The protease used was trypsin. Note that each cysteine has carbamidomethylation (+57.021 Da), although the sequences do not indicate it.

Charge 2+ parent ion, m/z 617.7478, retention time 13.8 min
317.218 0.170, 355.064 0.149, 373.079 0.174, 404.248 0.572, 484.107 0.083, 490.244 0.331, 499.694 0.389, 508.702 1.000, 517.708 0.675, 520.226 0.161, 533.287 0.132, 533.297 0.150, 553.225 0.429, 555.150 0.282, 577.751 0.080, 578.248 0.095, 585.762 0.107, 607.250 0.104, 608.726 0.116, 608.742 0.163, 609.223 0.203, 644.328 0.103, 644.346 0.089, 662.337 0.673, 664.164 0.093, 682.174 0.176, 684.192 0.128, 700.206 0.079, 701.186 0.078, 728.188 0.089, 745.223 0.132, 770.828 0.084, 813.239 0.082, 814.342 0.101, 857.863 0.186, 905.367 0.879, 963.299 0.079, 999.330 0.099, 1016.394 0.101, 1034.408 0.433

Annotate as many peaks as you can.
{"317.218": "y3 +VAK", "404.248": "y4 +S", "533.297": "y5 +E", "662.337": "y6 +E", "905.367": "y7 +Y(ph)", "1034.408": "y8 +E", "517.708": "y8++", "553.225": "y9++ +A", "644.328": "y6-H2O", "1016.394": "y8-H2O", "508.702": "y8-H2O++", "555.150": "b4-H2O", "684.192": "b5-H2O", "813.239": "b6-H2O", "999.330": "b8-H2O", "608.742": "p-H2O++", "373.079": "int(EY(ph))"}

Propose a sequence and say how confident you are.
EAEY(ph)EESVAK - 99%

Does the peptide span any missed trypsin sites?
Missed cleavages: none.

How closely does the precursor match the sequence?
m/z (calc) = 617.7474; error = +0.7 ppm.

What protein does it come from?
WD repeat-containing protein 3 (WDR3, Q9UNX4), residues 720 to 729.